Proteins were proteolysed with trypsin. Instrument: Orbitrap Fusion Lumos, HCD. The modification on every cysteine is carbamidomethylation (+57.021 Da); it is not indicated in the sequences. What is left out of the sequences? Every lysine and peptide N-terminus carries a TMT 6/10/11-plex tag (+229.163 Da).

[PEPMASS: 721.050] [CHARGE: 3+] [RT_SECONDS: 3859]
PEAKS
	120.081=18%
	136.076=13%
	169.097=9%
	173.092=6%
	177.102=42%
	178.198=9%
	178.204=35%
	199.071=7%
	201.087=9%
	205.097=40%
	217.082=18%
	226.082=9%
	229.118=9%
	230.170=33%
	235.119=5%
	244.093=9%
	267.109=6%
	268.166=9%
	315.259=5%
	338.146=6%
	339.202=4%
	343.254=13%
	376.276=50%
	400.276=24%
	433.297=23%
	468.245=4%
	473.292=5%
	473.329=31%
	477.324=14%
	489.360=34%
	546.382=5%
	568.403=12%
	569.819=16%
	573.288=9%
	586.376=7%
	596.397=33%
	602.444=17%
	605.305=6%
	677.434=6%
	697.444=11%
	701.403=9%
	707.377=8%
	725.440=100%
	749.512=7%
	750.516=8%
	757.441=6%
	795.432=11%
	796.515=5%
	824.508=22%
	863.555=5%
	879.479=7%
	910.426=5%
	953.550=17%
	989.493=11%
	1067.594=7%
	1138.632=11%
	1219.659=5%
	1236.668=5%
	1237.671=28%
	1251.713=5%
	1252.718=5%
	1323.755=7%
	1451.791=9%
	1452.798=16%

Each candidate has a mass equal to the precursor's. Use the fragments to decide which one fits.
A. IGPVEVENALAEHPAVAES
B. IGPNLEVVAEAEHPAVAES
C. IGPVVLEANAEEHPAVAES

A, peptide IGPVEVENALAEHPAVAES. The number of matched b and y ions is 12 for A, 6 for B and 5 for C.

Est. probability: 99%
Annotation:
217.082  y2-H2O
230.170  whole tag
268.166  int. PAV
315.259  a1
338.146  int. AEH
339.202  int. PAVA
343.254  b1
400.276  b2
468.245  int. PAVAE
568.403  a4
573.288  y6
596.397  b4
697.444  a5
725.440  b5
796.515  a6
824.508  b6
910.426  y9
953.550  b7
1067.594  b8
1138.632  b9
1251.713  b10
1252.718  b10 isotope
1451.791  b12